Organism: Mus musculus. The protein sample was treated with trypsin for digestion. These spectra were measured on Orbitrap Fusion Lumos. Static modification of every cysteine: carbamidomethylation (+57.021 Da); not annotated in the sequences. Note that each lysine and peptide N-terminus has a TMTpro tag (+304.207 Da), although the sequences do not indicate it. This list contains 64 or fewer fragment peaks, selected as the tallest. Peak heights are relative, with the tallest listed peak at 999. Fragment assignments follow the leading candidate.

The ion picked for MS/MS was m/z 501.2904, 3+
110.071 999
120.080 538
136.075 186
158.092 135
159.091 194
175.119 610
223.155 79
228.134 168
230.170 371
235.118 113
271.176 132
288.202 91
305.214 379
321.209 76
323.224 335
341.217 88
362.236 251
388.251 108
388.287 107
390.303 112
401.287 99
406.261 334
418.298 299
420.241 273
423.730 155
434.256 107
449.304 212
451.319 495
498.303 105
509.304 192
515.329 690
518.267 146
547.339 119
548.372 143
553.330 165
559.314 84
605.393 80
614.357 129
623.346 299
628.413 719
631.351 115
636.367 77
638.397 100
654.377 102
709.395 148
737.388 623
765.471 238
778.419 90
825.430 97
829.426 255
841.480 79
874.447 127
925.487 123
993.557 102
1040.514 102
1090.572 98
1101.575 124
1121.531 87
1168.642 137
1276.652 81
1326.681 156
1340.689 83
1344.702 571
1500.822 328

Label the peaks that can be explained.
immonium H = 110.071 | y_5 = 628.413 | y_4 = 515.329 | b_4 = 737.388 | y_1 = 175.119 | immonium F = 120.080 | intact tag = 305.214 | b_3 = 623.346 | b_1 = 362.236 | y_6 = 765.471 | b_2 = 509.304 | int IN = 228.134 | a_4 = 709.395 | y_1-NH3 = 158.092 | y_2-NH3 = 271.176 | b_5 = 874.447 | b_7 = 1101.575 | y_4-NH3 = 498.303 | y_8 = 993.557 | y_3 = 401.287 | y_2 = 288.202 | int INL = 341.217

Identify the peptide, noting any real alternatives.
GFNNHINLIR (very strong, 99%)
Further peaks fit a co-eluting peptide: RDFFLANASR, charge 3, m/z 500.95; its peaks: y_5 = 518.267 | y_6 = 631.351 | y_7 = 778.419 | y_8 = 925.487 | y_9 = 1040.514 | b_7 = 1168.642